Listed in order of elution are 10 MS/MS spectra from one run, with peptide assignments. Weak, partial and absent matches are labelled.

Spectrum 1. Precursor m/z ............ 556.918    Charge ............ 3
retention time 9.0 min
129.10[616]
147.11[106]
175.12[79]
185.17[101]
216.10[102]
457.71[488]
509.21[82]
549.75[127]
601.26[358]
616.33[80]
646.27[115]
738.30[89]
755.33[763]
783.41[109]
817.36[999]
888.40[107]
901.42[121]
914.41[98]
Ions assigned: 147.11 y1; 817.36 y7; 914.41 y8; 457.71 y8^2; 601.26 b5; 755.33 b7; 129.10 y1-H2O; 738.30 b7-NH3; 509.21 int(PGPPC[+57.0215])
Putative peptide: KNENDPGPPC[+57.0215]NNANK - 0.90
Formula: C66H105N23O26S | Bonds covered: 4 of 14 | Protein match: Chitin-binding type-2 domain-containing protein (100123586, A0A7M7G9E5) | Organism: Nasonia vitripennis | Precursor neutral mass: 1667.732 Da

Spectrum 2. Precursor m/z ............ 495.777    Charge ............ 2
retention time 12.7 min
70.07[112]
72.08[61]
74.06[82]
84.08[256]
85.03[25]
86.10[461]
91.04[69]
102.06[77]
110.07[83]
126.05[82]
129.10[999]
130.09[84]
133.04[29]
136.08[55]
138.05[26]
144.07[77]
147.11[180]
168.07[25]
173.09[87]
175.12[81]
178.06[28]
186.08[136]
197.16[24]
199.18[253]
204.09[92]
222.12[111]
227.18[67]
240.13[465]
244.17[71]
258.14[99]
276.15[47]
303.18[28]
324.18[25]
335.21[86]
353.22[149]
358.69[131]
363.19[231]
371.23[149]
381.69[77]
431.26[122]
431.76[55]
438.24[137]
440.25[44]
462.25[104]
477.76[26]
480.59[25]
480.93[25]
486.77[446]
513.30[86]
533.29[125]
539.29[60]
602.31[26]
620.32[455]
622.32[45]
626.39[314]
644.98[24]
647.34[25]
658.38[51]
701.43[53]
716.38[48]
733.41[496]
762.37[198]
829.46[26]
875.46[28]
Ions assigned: 147.11 y1; 276.15 y2; 363.19 y3; 462.25 y4; 533.29 y5; 620.32 y6; 733.41 y7; 258.14 b2; 371.23 b3; 129.10 y1-H2O; 130.09 y1-NH3; 602.31 y6-H2O; 716.38 y7-NH3; 358.69 y7-NH3^2; 240.13 b2-H2O; 353.22 b3-H2O; 440.25 b4-H2O; 102.06 a1; 486.77 prec-H2O^2; 72.08 immonium V; 84.08 immonium K-NH3; 86.10 immonium L/I
Putative peptide: EKLSAVSEK - 0.99
Formula: C42H75N11O16 | Bonds covered: 7 of 8 | Precursor neutral mass: 989.539 Da

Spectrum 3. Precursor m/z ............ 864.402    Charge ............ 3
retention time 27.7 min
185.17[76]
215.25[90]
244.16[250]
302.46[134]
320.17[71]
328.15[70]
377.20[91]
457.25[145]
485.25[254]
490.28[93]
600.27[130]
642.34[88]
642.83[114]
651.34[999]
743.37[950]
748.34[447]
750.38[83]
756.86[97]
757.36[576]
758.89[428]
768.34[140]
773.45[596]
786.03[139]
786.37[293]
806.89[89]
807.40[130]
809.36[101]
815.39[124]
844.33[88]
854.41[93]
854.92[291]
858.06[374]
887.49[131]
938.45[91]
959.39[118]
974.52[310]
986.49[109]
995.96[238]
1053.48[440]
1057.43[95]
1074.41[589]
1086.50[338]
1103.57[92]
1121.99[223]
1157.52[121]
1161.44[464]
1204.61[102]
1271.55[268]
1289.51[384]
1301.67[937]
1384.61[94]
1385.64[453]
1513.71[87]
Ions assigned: no assignments
Putative peptide: unassigned
Precursor neutral mass: 2590.184 Da

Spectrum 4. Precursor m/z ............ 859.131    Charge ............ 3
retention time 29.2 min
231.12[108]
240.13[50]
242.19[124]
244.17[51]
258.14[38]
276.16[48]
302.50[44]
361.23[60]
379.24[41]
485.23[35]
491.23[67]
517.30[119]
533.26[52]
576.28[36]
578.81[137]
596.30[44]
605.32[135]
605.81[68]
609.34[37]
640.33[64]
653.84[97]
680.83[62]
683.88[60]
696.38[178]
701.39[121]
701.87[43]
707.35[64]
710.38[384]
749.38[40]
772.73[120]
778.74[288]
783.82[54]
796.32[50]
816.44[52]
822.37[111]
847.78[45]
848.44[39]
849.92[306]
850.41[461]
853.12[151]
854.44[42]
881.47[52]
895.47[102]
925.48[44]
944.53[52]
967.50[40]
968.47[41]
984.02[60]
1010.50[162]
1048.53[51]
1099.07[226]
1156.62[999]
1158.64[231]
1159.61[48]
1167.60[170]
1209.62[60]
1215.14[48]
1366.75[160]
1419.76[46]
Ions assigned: no assignments
Putative peptide: unassigned
Precursor neutral mass: 2574.371 Da

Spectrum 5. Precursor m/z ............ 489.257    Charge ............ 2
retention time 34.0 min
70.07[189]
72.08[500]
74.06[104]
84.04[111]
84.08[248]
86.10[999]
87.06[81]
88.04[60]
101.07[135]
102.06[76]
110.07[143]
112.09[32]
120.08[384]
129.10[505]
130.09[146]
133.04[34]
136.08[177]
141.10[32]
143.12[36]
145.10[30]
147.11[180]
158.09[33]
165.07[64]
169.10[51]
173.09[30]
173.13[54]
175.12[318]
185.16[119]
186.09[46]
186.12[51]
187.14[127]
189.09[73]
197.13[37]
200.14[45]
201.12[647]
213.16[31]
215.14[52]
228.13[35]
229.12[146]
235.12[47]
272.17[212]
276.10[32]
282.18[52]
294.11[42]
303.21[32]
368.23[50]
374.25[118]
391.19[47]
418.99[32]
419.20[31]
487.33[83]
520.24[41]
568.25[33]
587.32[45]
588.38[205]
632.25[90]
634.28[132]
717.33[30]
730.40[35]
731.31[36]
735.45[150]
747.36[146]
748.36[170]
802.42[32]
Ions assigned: no assignments
Putative peptide: not identified
Precursor neutral mass: 976.499 Da
Part of the spectrum fits: M[+15.9949]QQNNVFTIAKR, charge 3, m/z 489.26; its peaks: 175.12 y1; 276.10 b2; 374.25 y3; 487.33 y4; 588.38 y5; 632.25 b5; 731.31 b6; 735.45 y6

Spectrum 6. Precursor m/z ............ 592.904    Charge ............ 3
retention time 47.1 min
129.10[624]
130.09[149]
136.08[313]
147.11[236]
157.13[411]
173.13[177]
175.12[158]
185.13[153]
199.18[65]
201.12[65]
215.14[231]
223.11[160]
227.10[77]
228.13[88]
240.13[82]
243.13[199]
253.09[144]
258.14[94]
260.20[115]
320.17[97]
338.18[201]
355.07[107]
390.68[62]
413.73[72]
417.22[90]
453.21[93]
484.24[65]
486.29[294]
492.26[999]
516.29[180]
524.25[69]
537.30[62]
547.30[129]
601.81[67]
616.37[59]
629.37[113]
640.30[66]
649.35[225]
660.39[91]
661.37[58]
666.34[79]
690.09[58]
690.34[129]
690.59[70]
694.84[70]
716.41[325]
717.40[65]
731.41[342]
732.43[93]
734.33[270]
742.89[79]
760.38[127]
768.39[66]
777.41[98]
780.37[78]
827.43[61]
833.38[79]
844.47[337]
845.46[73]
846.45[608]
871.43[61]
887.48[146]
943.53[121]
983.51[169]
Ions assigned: no assignments
Putative peptide: no confident match
Precursor neutral mass: 1775.690 Da

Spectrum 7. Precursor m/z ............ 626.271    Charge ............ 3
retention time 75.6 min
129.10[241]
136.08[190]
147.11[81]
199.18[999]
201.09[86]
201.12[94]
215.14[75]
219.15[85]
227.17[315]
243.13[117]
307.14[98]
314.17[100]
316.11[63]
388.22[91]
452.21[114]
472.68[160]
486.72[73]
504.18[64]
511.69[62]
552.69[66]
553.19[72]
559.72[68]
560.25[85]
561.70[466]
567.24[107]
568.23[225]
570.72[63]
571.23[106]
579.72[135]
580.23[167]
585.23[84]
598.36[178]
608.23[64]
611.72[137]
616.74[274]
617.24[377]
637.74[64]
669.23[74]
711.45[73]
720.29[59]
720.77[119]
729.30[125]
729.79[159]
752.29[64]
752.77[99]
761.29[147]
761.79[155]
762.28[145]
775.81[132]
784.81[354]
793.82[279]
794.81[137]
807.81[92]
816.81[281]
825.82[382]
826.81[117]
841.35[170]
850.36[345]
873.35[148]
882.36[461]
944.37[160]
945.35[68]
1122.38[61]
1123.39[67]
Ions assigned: no assignments
Putative peptide: not identified
Precursor neutral mass: 1875.791 Da

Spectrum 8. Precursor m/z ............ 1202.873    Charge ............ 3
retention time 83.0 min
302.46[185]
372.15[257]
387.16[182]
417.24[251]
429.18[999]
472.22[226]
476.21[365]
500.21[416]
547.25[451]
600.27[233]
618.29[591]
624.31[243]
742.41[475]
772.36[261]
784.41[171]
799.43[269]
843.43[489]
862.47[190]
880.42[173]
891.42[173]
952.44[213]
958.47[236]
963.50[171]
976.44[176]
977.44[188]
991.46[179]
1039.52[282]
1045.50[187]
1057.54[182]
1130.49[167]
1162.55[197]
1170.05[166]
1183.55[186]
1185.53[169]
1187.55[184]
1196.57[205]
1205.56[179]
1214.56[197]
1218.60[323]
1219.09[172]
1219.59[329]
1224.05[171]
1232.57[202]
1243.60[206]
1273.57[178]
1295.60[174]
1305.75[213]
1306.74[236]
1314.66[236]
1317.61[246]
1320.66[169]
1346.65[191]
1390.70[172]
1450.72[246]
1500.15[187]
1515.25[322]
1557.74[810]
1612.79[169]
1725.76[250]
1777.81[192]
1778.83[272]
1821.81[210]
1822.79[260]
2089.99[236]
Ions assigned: no assignments
Putative peptide: no peptide assigned
Precursor neutral mass: 3605.597 Da

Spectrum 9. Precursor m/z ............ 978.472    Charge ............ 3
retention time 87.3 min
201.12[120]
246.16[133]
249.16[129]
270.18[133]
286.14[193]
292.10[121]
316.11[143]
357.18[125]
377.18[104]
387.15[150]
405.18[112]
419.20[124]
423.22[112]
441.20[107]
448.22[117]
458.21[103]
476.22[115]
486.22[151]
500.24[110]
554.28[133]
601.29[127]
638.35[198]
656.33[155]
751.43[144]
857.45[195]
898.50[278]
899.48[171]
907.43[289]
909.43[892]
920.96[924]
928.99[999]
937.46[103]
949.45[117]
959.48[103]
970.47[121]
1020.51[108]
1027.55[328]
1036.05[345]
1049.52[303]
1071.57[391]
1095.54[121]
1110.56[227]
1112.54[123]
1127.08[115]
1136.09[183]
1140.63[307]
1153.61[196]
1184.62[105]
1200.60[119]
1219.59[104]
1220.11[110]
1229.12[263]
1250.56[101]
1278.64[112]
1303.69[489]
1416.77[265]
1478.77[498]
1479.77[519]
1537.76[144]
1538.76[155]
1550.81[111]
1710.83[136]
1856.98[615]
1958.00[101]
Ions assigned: no assignments
Putative peptide: unknown
Precursor neutral mass: 2932.394 Da
Part of the spectrum fits: SM[+15.9949]GLAPDLPEDLYYLIK, charge 2, m/z 977.50; its peaks: 292.10 b3; 405.18 b4; 476.22 b5; 1153.61 y9; 1478.77 y12

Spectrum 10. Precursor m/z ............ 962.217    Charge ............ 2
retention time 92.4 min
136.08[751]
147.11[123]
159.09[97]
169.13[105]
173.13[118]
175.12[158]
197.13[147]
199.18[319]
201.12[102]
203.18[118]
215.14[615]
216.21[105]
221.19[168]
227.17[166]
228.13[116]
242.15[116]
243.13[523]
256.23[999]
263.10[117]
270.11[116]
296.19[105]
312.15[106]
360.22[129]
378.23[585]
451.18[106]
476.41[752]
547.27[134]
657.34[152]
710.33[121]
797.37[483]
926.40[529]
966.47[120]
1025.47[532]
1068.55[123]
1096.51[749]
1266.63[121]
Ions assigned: no assignments
Putative peptide: none found
Precursor neutral mass: 1922.419 Da

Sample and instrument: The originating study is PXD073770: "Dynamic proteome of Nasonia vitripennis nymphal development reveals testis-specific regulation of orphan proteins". Sample: Nasonia vitripennis. For digestion, trypsin was used. Spectra from Q Exactive HF.